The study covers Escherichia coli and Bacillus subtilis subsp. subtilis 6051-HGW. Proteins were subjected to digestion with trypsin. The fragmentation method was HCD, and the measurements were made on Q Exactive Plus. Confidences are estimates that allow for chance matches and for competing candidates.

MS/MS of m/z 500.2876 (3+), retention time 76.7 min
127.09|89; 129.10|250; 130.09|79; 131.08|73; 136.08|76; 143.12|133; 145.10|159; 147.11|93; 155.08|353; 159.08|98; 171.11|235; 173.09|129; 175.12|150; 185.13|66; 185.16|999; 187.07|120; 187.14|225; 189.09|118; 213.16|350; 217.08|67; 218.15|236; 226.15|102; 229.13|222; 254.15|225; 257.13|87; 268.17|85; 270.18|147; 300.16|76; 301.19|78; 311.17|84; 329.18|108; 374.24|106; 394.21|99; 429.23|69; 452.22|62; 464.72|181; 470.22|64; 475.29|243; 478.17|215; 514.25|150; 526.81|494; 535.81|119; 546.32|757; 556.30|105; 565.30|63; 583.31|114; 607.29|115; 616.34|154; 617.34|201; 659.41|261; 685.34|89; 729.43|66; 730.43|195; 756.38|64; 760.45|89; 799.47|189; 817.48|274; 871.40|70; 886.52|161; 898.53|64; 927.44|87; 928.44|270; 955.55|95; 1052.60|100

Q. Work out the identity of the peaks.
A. int PG-CO at 127.09 | y1-H2O at 129.10 | y1-NH3 at 130.09 | int GT-CO at 131.08 | int VA-CO at 143.12 | y1 at 147.11 | int PG at 155.08 | int GT at 159.08 | int VA at 171.11 | int IA at 185.13 | a2 at 185.16 | int SE-CO at 189.09 | b2 at 213.16 | int SE at 217.08 | y2 at 218.15 | int PGV at 254.15 | int PGVG at 311.17 | int ATGV at 329.18 | y4 at 374.24 | b4 at 429.23 | y5 at 475.29 | y12-H2O++ at 526.81 | y12++ at 535.81 | y6 at 546.32 | b6-H2O at 565.30 | b6 at 583.31 | y7 at 659.41 | y8 at 760.45 | y9-H2O at 799.47 | y9 at 817.48 | y10-H2O at 898.53 | y11-H2O at 955.55 | y12-H2O at 1052.60

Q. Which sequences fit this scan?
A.
1. LVSEPGVGTIATGVAK | 99%
Probable second peptide in the scan: ATLGEVGNAEHMLR [z=3] - b2 at 173.09 | y1 at 175.12 | y4 at 556.30 | y5 at 685.34 | y6 at 756.38 | y8 at 927.44